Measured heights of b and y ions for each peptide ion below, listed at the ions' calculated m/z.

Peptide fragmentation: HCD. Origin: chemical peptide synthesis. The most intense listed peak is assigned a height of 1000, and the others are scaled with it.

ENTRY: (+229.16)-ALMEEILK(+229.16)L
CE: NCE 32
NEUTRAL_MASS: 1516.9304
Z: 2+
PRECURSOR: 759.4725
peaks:
> 132.102 , 30 (y1)
> 301.207 , 520 (b1)
> 414.291 , 400 (b2)
> 489.360 , 350 (y2)
> 545.332 , 270 (b3)
> 602.444 , 300 (y3)
> 674.374 , 220 (b4)
> 693.925 , 1000 (b8(2+))
> 715.528 , 210 (y4)
> 803.417 , 350 (b5)
> 844.570 , 180 (y5)
> 916.501 , 190 (b6)
> 973.613 , 190 (y6)
> 1029.585 , 190 (b7)
> 1104.654 , 200 (y7)
> 1217.738 , 150 (y8)

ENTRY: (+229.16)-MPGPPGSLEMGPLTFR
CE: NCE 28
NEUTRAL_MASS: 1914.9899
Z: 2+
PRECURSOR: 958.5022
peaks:
> 175.119 , 50 (y1)
> 322.187 , 20 (y2)
> 361.211 , 1000 (b1)
> 423.235 , 10 (y3)
> 458.263 , 20 (b2)
> 515.285 , 110 (b3)
> 612.338 , 20 (b4)
> 633.372 , 20 (y5)
> 652.837 , 20 (y12(2+))
> 690.393 , 30 (y6)
> 701.363 , 330 (y13(2+))
> 729.874 , 40 (y14(2+))
> 778.401 , 620 (y15(2+))
> 821.434 , 70 (y7)
> 853.444 , 10 (b7)
> 950.476 , 30 (y8)
> 966.528 , 10 (b8)
> 1063.560 , 10 (y9)
> 1095.571 , 40 (b9)
> 1150.593 , 10 (y10)
> 1207.614 , 10 (y11)
> 1226.611 , 30 (b10)
> 1283.633 , 20 (b11)
> 1304.667 , 50 (y12)
> 1401.719 , 60 (y13)
> 1458.741 , 20 (y14)
> 1555.794 , 470 (y15)
> 1741.885 , 10 (b15)

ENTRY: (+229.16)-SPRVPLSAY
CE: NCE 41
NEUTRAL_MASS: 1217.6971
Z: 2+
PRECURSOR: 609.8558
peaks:
> 182.081 , 1000 (y1)
> 253.118 , 313 (y2)
> 317.202 , 813 (b1)
> 335.216 , 125 (b4(2+))
> 340.150 , 94 (y3)
> 383.742 , 188 (b5(2+))
> 440.284 , 219 (b6(2+))
> 483.800 , 438 (b7(2+))
> 519.319 , 188 (b8(2+))
> 550.287 , 406 (y5)
> 570.356 , 250 (b3)
> 649.356 , 94 (y6)
> 669.424 , 62 (b4)
> 766.477 , 62 (b5)
> 805.457 , 31 (y7)
> 879.561 , 62 (b6)
> 902.509 , 500 (y8)
> 966.593 , 94 (b7)

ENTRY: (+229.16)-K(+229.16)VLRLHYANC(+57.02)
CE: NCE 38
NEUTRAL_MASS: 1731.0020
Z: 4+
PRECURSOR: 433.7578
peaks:
> 179.048 , 470 (y1)
> 293.091 , 20 (y2)
> 294.218 , 70 (b1(2+))
> 319.232 , 100 (b4(3+))
> 343.752 , 50 (b2(2+))
> 356.927 , 30 (b5(3+))
> 400.294 , 50 (b3(2+))
> 402.613 , 1000 (b6(3+))
> 456.968 , 530 (b7(3+))
> 478.344 , 90 (b4(2+))
> 480.647 , 370 (b8(3+))
> 518.661 , 380 (b9(3+))
> 534.887 , 70 (b5(2+))
> 603.416 , 250 (b6(2+))
> 684.948 , 40 (b7(2+))

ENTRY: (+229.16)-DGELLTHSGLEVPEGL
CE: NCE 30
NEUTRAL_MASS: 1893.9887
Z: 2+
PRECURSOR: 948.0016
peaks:
> 318.166 , 30 (y3)
> 345.197 , 30 (b1)
> 415.219 , 510 (y4)
> 514.287 , 60 (y5)
> 531.261 , 30 (b3)
> 541.788 , 90 (b8(2+))
> 570.298 , 160 (b9(2+))
> 626.840 , 220 (b10(2+))
> 644.345 , 40 (b4)
> 691.362 , 1000 (b11(2+))
> 740.896 , 500 (b12(2+))
> 757.429 , 80 (b5)
> 789.422 , 20 (b13(2+))
> 853.944 , 50 (b14(2+))
> 858.477 , 90 (b6)
> 882.454 , 20 (b15(2+))
> 995.536 , 40 (b7)
> 1037.526 , 10 (y10)
> 1082.568 , 20 (b8)
> 1139.589 , 20 (b9)
> 1252.673 , 30 (b10)
> 1381.716 , 100 (b11)
> 1480.785 , 110 (b12)

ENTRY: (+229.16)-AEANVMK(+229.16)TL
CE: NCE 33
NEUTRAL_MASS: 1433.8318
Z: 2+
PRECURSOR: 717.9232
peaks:
> 301.207 , 433 (b1)
> 430.250 , 587 (b2)
> 501.287 , 237 (b3)
> 590.407 , 299 (y3)
> 601.852 , 1000 (b7(2+))
> 615.330 , 402 (b4)
> 652.376 , 732 (b8(2+))
> 714.398 , 443 (b5)
> 721.448 , 464 (y4)
> 820.516 , 144 (y5)
> 845.439 , 206 (b6)
> 934.559 , 196 (y6)
> 1005.596 , 289 (y7)
> 1134.639 , 247 (y8)

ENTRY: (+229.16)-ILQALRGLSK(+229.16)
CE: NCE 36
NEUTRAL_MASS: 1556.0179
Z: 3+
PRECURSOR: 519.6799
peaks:
> 232.158 , 10 (y2(2+))
> 288.700 , 20 (y3(2+))
> 343.254 , 370 (b1)
> 376.276 , 220 (y1)
> 395.261 , 60 (y5(2+))
> 451.803 , 40 (y6(2+))
> 456.338 , 270 (b2)
> 462.813 , 450 (b6(2+))
> 463.308 , 880 (y2)
> 487.321 , 90 (y7(2+))
> 491.324 , 70 (b7(2+))
> 547.866 , 60 (b8(2+))
> 551.351 , 160 (y8(2+))
> 576.392 , 190 (y3)
> 584.397 , 460 (b3)
> 591.382 , 80 (b9(2+))
> 607.893 , 770 (y9(2+))
> 633.413 , 1000 (y4)
> 655.434 , 710 (b4)
> 768.518 , 220 (b5)
> 789.514 , 20 (y5)
> 973.636 , 10 (y7)
> 1214.778 , 10 (y9)

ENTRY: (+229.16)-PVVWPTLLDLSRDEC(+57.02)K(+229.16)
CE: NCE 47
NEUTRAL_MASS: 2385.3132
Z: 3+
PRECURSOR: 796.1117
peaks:
> 327.223 , 70 (b1)
> 376.276 , 170 (y1)
> 426.291 , 1000 (b2)
> 468.742 , 10 (y5(2+))
> 512.258 , 20 (y6(2+))
> 525.360 , 670 (b3)
> 536.306 , 150 (y2)
> 568.800 , 120 (y7(2+))
> 665.349 , 110 (y3)
> 711.439 , 190 (b4)
> 780.376 , 100 (y4)
> 838.448 , 30 (y12(2+))
> 909.540 , 30 (b6)
> 1023.509 , 20 (y6)
> 1136.593 , 70 (y7)
> 1364.704 , 10 (y9)
> 1675.889 , 20 (y12)